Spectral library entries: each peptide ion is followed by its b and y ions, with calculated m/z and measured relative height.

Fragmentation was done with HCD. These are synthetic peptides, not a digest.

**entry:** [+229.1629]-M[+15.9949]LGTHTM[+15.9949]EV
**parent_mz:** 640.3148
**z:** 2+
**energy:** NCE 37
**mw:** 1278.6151
#Peak m/z;intensity;annotation
247.129;114;y2
377.206;139;b1
393.212;936;b5²⁺
394.164;405;y3
443.736;999;b6²⁺
490.290;63;b2
495.212;190;y4
517.254;519;b7²⁺
547.311;190;b3
581.775;329;b8²⁺
632.271;126;y5
648.359;721;b4
785.418;405;b5
886.465;89;b6

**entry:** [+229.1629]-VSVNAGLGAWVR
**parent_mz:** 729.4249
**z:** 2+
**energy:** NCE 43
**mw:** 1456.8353
#Peak m/z;intensity;annotation
175.119;999;y1
274.187;150;y2
329.239;599;b1
351.208;20;y6²⁺
416.271;569;b2
460.267;90;y3
515.339;190;b3
531.304;60;y4
588.325;100;y5
629.382;330;b4
700.419;150;b5
701.409;70;y6
757.441;480;b6
758.431;210;y7
829.468;90;y8
870.525;100;b7
927.546;250;b8
943.511;100;y9
998.583;160;b9
1042.579;60;y10
1129.611;230;y11
1283.731;40;b11

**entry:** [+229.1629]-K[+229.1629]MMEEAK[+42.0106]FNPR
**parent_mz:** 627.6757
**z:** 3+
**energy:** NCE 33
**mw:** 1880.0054
#Peak m/z;intensity;annotation
175.119;140;y1
272.172;320;y2
294.218;260;b1²⁺
359.738;360;b2²⁺
386.215;110;y3
425.258;360;b3²⁺
489.779;490;b4²⁺
533.283;220;y4
554.301;529;b5²⁺
587.428;50;b1
589.819;300;b6²⁺
674.872;999;b7²⁺
703.389;140;y5
748.406;330;b8²⁺
774.426;280;y6
805.428;539;b9²⁺
853.954;90;b10²⁺
903.468;200;y7
1032.511;140;y8
1107.594;30;b5
1163.551;80;y9
1178.631;40;b6
1294.592;60;y10

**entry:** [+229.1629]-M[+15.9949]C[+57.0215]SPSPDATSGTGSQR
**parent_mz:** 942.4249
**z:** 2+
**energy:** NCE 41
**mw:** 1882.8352
#Peak m/z;intensity;annotation
175.119;290;y1
303.178;80;y2
377.206;80;b1
390.210;50;y3
447.231;120;y4
548.279;50;y5
605.300;110;y6
624.268;50;b3
692.332;120;y7
793.380;90;y8
864.417;999;y9
979.444;50;y10
1076.497;200;y11
1163.529;50;y12
1260.582;320;y13
1347.614;190;y14
1507.644;80;y15